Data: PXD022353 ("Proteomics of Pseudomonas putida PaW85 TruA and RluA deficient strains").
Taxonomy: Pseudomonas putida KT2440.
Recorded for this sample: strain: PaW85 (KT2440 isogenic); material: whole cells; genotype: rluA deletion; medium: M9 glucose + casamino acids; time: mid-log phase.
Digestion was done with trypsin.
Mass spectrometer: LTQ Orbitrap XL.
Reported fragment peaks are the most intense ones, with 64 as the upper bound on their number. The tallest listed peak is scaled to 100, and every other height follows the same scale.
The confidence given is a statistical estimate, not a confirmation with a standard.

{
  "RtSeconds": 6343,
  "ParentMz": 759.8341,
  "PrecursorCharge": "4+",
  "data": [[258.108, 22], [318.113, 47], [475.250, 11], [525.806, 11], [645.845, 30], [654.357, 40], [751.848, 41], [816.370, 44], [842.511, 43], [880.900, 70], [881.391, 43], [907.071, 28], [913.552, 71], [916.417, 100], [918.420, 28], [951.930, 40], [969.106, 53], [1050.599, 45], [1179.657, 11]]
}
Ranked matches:
1) MGEAQDKMNEAAEENAEAAKDQAEAEQK (prob. 0.90)
Monoisotopic mass: 3035.3084 Da | Precursor mass error: -0.4 ppm | Backbone bonds with an ion: 9 of 27 | Organism: Pseudomonas putida | Order not shown by the fragments: G2-E3, A4-E10, N15-K20, D21-E24, A25-K28
Peak assignments: 916.417 y17 2+; 880.900 y16 2+; 969.106 y27 3+; 318.113 b3; 816.370 y15 2+; 751.848 y14 2+; 951.930 y18 2+; 918.420 y8; 907.071 y25 3+; 258.108 int(EQ); 475.250 y4